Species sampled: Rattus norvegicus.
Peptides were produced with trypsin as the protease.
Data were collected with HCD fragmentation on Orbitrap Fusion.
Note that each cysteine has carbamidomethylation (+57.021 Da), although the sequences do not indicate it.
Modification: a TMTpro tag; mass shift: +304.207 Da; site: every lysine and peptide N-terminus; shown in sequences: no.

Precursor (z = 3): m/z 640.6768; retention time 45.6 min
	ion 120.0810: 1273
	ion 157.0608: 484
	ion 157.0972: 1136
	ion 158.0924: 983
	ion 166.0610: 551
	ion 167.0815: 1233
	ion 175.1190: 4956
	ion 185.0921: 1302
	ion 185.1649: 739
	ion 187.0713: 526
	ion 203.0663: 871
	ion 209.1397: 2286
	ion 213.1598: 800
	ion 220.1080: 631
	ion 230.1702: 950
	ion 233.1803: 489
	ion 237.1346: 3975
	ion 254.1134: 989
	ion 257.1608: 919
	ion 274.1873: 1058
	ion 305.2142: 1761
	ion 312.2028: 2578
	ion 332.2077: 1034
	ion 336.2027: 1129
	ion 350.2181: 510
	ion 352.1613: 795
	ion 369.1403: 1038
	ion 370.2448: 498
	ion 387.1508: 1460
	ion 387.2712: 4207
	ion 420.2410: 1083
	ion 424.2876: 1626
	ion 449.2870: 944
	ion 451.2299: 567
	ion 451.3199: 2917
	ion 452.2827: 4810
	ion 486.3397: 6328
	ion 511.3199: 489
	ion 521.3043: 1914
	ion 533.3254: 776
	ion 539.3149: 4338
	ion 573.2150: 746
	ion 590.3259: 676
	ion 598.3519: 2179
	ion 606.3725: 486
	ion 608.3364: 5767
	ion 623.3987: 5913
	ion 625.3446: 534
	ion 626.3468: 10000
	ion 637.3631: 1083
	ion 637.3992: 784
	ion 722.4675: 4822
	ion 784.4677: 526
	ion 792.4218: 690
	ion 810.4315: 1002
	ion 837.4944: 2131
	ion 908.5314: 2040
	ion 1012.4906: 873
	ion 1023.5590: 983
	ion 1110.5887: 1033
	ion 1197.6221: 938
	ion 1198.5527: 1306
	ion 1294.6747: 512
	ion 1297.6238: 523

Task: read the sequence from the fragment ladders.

The neutral mass of the precursor (m/z 640.6768, 3+) is 1919.009 Da.

Here is the y series, read from the C-terminus and starting from water plus a proton (19.018):
y1 175.1190: +156.1012 = R
y2 274.1873: +99.0683 = V
y3 387.2712: +113.0839 = L/I
y4 486.3397: +99.0685 = V
y5 623.3987: +137.0590 = H
y6 722.4675: +99.0688 = V
y7 837.4944: +115.0269 = D
y8 908.5314: +71.0370 = A
y9 1023.5590: +115.0276 = D
y10 1110.5887: +87.0297 = S
y11 1197.6221: +87.0334 = S
y12 1294.6747: +97.0526 = P
Remaining mass between the last y ion and MH+: 625.34 = a gap, not read here

The b series is read from the N-terminus and starts from a proton (1.007):
b1 452.2827: +451.2754 = F with the terminal +304.21
b2 539.3149: +87.0322 = S
b3 626.3468: +87.0319 = S
b5 810.4315: +184.0847 = a gap (could be P + S, in either order)
b7 1012.4906: +202.0591 = a gap (could be A + M, or D + S, in either order)
b ion 1198.5527: +186.0621 = a gap (could be W, or A + D, or E + G, in either order)
b ion 1297.6238: +99.0711 = V

Result: FSSPSSDADVHVLVR, 1919.007 Da (calculated). These steps cannot tell L from I.

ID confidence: 0.99
Peak labels: 626.3468 is b3+, 486.3397 is y4+, 623.3987 is y5+, 608.3364 is b3-H2O+, 175.1190 is y1+, 722.4675 is y6+, 452.2827 is b1+, 539.3149 is b2+, 387.2712 is y3+, 237.1346 is int(VH), 312.2028 is y5++, 209.1397 is int(VH-CO), 598.3519 is a3+, 837.4944 is y7+, 908.5314 is y8+, 521.3043 is b2-H2O+, 305.2142 is intact tag, 424.2876 is a1+, 387.1508 is int(PSSD), 1198.5527 is b9+, 185.0921 is int(SP), 120.0810 is immonium F, 167.0815 is int(SP-H2O), 157.0972 is int(SP-CO), 336.2027 is int(VHV), 274.1873 is y2+, 1110.5887 is y10+, 810.4315 is b5+, 158.0924 is y1-NH3+, 1023.5590 is y9+, 449.2870 is int(VHVL), 1197.6221 is y11+, 257.1608 is y2-NH3+, 1012.4906 is b7+, 203.0663 is int(SD), 213.1598 is int(VL), 352.1613 is int(DVH), 573.2150 is int(PSSDAD), 185.1649 is int(VL-CO), 792.4218 is b5-H2O+, 451.2299 is int(DVHV), 187.0713 is int(DA), 1297.6238 is b10+, 1294.6747 is y12+, 350.2181 is int(HVL), 370.2448 is y3-NH3+, 511.3199 is a2+, 606.3725 is y5-NH3+